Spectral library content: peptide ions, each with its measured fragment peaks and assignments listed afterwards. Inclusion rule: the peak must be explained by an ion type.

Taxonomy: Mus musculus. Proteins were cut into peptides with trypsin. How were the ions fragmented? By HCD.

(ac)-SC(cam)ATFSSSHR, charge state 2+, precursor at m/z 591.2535
102.055 | 26 (a1)
110.072 | 47 (imm(H))
120.081 | 25 (imm(F))
175.119 | 68 (y1)
272.070 | 19 (b2-H2O)
290.079 | 13 (b2)
411.195 | 12 (y7++)
486.243 | 17 (y4)
573.282 | 100 (y5)
720.342 | 57 (y6)
821.394 | 44 (y7)
892.430 | 46 (y8)
Certainty: 85%

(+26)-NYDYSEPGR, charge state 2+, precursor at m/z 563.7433
84.045 | 17 (imm(E-H2O))
88.040 | 7 (imm(D))
102.055 | 15 (imm(E))
112.087 | 8 (imm(R-NH3))
113.071 | 8 (a1)
136.075 | 100 (imm(Y))
141.066 | 6 (b1)
158.092 | 6 (y1-NH3)
175.119 | 41 (y1)
276.133 | 25 (a2)
304.128 | 6 (b2)
312.166 | 7 (y3-NH3)
329.192 | 29 (y3)
419.154 | 9 (b3)
458.231 | 7 (y4)
545.265 | 22 (y5)
708.329 | 20 (y6)
823.355 | 23 (y7)
Certainty: 85%

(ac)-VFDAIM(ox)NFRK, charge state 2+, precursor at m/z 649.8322
114.092 | 100 (a1)
120.081 | 87 (imm(F))
129.102 | 37 (y1-H2O)
130.086 | 24 (y1-NH3)
147.113 | 29 (y1)
261.159 | 71 (a2)
271.143 | 28 (b2-H2O)
289.155 | 20 (b2)
404.181 | 63 (b3)
448.242 | 12 (y7++)
475.218 | 29 (b4)
564.322 | 13 (y4)
617.833 | 19 (p-CH4SO++)
640.824 | 27 (p-H2O++)
647.365 | 29 (y5-CH4SO)
711.362 | 28 (y5)
824.443 | 22 (y6)
831.482 | 28 (y7-CH4SO)
895.483 | 24 (y7)
946.512 | 50 (y8-CH4SO)
1010.510 | 65 (y8)
1093.571 | 12 (y9-CH4SO)
1157.570 | 15 (y9)
Certainty: 85%